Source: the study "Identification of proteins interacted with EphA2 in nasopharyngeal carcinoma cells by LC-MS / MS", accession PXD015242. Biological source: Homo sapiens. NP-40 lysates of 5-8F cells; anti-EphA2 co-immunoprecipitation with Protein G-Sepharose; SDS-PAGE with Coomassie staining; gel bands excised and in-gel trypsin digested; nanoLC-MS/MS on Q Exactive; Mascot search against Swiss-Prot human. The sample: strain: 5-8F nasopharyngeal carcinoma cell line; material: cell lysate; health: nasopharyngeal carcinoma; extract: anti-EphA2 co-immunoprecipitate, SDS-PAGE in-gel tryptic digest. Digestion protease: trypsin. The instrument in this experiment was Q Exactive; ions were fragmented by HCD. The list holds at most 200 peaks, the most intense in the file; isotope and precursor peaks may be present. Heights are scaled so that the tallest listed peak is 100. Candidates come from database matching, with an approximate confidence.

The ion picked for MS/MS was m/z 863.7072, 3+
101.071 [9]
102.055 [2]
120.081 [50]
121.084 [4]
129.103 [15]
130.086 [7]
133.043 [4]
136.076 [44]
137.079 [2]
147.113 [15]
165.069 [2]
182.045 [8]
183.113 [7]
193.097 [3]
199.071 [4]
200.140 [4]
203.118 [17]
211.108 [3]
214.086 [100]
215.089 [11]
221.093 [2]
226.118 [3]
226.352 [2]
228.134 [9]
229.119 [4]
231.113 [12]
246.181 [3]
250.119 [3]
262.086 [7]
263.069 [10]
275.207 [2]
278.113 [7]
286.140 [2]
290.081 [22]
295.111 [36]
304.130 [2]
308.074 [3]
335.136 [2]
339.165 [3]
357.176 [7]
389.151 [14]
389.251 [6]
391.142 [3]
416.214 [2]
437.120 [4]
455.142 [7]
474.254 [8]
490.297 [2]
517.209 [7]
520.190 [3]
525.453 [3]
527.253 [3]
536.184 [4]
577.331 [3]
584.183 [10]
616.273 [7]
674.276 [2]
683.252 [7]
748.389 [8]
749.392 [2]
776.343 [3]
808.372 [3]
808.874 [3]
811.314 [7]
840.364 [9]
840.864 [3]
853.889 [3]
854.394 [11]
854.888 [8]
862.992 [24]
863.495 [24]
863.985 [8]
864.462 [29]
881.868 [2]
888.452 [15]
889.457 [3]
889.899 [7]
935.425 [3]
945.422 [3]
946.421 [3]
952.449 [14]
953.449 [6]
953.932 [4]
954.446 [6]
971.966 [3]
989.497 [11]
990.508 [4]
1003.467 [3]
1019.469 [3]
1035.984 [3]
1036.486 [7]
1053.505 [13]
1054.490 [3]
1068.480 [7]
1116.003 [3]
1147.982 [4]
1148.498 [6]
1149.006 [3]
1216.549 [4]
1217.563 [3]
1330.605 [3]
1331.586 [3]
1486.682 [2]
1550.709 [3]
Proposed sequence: FM[+15.9949]C[+57.0215]EVQVEGYNYTGM[+15.9949]GNSTNKK
Est. probability: 99%
Explained intensity: 58% | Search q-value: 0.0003 | Organism: Homo sapiens
Fragment ions: 147.113 = y_1; 275.207 = y_2; 389.251 = y_3; 490.297 = y_4; 577.331 = y_5; 748.389 = y_7; 952.449 = y_9; 1053.505 = y_10; 527.253 = y_10++; 1216.549 = y_11; 1330.605 = y_12; 1550.709 = y_14; 840.364 = y_15++; 889.899 = y_16++; 953.932 = y_17++; 1003.467 = y_18++; 295.111 = b_2; 455.142 = b_3; 584.183 = b_4; 683.252 = b_5; 811.314 = b_6; 129.103 = y_1-H2O; 130.086 = y_1-NH3; 888.452 = y_9-CH4SO; 935.425 = y_9-NH3; 989.497 = y_10-CH4SO; 1486.682 = y_14-CH4SO; 808.372 = y_15-CH4SO++; 945.422 = y_17-NH3++; 231.113 = b_2-CH4SO; 391.142 = b_3-CH4SO; 193.097 = int(GY-CO); 200.140 = int(VQ-CO); 211.108 = int(EV-H2O); 221.093 = int(GY); 228.134 = int(VQ); 229.119 = int(EV); 250.119 = int(YN-CO); 262.086 = int(GM[+15.9949]G); 278.113 = int(YN); 286.140 = int(VEG); 290.081 = int(C[+57.0215]E); 308.074 = int(M[+15.9949]C[+57.0215]); 335.136 = int(GYN); 339.165 = int(EVQ-H2O); 357.176 = int(EVQ); 389.151 = int(C[+57.0215]EV); 517.209 = int(C[+57.0215]EVQ); 536.184 = int(M[+15.9949]C[+57.0215]EV); 101.071 = imm(Q); 102.055 = imm(E); 120.081 = imm(F); 133.043 = imm(C(cam)); 136.076 = imm(Y); 121.084 = imm(F) 13C; 137.079 = imm(Y) 13C; 749.392 = y_7 13C; 808.874 = y_15-CH4SO++ 13C; 840.864 = y_15++ 13C; 889.457 = y_9-CH4SO 13C; 953.449 = y_9 13C; 954.446 = y_9 13C2; 990.508 = y_10-CH4SO 13C; 1217.563 = y_11 13C